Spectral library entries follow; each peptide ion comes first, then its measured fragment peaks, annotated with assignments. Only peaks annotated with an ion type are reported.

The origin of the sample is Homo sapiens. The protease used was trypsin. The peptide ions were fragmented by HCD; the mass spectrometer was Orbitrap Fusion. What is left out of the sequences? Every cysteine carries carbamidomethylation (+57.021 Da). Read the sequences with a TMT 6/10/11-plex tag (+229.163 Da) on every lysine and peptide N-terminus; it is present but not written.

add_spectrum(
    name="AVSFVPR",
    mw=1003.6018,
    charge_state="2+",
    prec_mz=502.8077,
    mz=[112.0870, 120.0807, 157.1084, 158.0924, 175.1189, 230.1702, 255.1451, 272.1716, 273.2122, 301.2071, 334.1773, 354.2137, 371.2400, 372.2806, 400.2755, 469.2984, 487.3080, 493.8032, 518.3087, 605.3401, 616.3653, 634.3765, 704.4100, 705.4520, 733.4453],
    i=[8, 12, 2, 8, 37, 41, 74, 26, 14, 25, 2, 3, 4, 5, 17, 5, 32, 10, 6, 23, 17, 100, 28, 10, 82],
    label=["imm R-NH3", "imm F", "y1-H2O", "y1-NH3", "y1", "whole tag", "y2-NH3", "y2", "a1", "b1", "internal-VSF", "y3-NH3", "y3", "a2", "b2", "b3-H2O", "b3", "parent-H2O^2", "y4", "y5", "b4-H2O", "b4", "y6", "a5", "b5"]
)
P(correct): 99%

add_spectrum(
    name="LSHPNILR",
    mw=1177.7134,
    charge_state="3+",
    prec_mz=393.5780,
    mz=[110.0713, 112.0870, 157.1088, 158.0924, 175.1190, 184.1082, 197.1034, 199.1807, 200.1396, 212.1030, 225.0984, 227.1759, 228.1344, 230.1702, 271.1764, 284.1763, 288.2029, 298.1817, 306.6949, 315.2592, 325.1870, 341.2184, 343.2542, 375.2251, 384.2608, 389.7245, 401.2870, 412.2757, 430.2860, 438.2695, 498.3036, 515.3302, 539.3507, 549.3351, 567.3456, 595.3572, 612.3831, 749.4412, 836.4767],
    i=[67, 2, 1, 5, 34, 6, 4, 2, 7, 29, 3, 2, 5, 25, 11, 3, 16, 7, 17, 17, 13, 2, 46, 2, 2, 8, 29, 19, 100, 2, 20, 90, 39, 9, 29, 6, 62, 1, 3],
    label=["imm H", "imm R-NH3", "y1-H2O", "y1-NH3", "y1", "internal-PN-CO", "internal-SH-CO", "internal-IL-CO", "internal-NI-CO", "internal-PN", "internal-SH", "internal-IL", "internal-NI", "whole tag", "y2-NH3", "b3^2", "y2", "y5-NH3^2", "y5^2", "a1", "internal-PNI", "internal-NIL", "b1", "y6^2", "y3-NH3", "b5^2", "y3", "b2-H2O", "b2", "internal-PNIL", "y4-NH3", "y4", "a3", "b3-H2O", "b3", "y5-NH3", "y5", "y6", "y7"]
)
P(correct): 99%